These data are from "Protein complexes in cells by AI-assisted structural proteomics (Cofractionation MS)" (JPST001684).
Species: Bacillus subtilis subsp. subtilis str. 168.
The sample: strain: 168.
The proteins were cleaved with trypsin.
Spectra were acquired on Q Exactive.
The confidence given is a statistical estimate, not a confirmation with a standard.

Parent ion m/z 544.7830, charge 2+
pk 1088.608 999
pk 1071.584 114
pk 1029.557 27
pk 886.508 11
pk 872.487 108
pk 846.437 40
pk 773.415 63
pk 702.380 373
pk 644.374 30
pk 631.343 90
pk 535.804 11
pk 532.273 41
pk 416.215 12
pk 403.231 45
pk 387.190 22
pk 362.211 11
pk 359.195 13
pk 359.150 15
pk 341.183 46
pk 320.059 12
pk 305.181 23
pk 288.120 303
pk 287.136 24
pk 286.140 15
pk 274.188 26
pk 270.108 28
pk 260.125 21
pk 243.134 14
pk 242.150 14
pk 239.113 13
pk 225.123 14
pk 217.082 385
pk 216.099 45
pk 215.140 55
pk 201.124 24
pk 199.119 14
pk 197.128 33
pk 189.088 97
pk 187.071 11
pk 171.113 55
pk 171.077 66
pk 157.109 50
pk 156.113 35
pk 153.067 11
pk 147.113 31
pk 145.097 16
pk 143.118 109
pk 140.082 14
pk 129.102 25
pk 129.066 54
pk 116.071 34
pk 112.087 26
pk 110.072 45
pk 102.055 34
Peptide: TN[Deamidated]AVAVEDLR - almost certain
Formula: C45H77N13O18 | Error: +0.5 ppm | Intensity explained: 43% | Bonds covered: 6 of 9 | Protein: Isoleucine--tRNA ligase (ileS, Q45477) | Protein positions: 665-674
Fragment matches:
403.231: y3
532.273: y4
631.343: y5
702.380: y6
872.487: y8
217.082: b2
288.120: b3
387.190: b4
157.109: y1-H2O
270.108: b3-H2O
189.088: a2
260.125: a3
359.195: a4
242.150: int(AVA)
286.140: int(N[Deamidated]AV)
102.055: immonium E
112.087: immonium R-NH3